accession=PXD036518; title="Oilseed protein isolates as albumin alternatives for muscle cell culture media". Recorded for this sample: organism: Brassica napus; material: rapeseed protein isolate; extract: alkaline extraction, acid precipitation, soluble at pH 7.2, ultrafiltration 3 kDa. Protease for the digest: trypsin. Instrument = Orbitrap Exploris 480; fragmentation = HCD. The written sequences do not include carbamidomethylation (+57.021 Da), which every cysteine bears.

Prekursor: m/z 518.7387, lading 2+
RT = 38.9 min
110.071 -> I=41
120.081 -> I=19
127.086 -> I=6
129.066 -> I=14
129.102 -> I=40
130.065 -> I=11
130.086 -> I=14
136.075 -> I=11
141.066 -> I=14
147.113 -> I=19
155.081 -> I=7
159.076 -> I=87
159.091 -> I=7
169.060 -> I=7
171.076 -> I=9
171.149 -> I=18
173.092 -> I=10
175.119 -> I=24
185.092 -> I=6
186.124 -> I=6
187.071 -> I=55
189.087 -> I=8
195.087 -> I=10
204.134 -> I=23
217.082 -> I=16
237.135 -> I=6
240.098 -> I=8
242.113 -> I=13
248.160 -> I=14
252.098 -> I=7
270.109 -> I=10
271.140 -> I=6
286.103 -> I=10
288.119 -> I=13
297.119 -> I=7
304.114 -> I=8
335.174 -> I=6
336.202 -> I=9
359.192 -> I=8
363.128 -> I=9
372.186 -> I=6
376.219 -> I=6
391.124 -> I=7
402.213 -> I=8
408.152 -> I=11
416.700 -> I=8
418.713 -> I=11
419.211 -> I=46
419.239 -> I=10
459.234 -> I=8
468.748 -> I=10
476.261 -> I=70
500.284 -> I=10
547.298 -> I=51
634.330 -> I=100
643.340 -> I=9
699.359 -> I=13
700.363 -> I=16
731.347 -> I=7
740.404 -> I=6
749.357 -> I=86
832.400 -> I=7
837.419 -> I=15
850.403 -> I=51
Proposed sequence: DATDSAGPFR
Certainty: 99%
Mods: none
Calculated monoisotopic mass: 1035.4621 Da
Share of listed intensity explained: 59%
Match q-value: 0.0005
From protein: Napin-2 (P01090)
Residues: 34-43
Measured neutral mass: 1035.463 Da
Residues whose order the peaks leave open: D1-A2, P8-F9
Fragment ions: 634.330 y6 | 159.076 a2 | 749.357 y7 | 476.261 y4 | 187.071 b2 | 547.298 y5 | 850.403 y8 | 175.119 y1 | 120.081 immonium F | 217.082 TD internal | 129.066 AG internal | 288.119 b3 | 286.103 TDS-H2O internal | 419.239 y3 | 173.092 AT internal | 270.109 b3-H2O | 459.234 y4-NH3 | 304.114 TDS internal | 189.087 TD-CO internal | 416.700 y8-H2O++ | 402.213 y3-NH3 | 731.347 y7-H2O | 832.400 y8-H2O | 155.081 GP internal | 169.060 b2-H2O | 127.086 GP-CO internal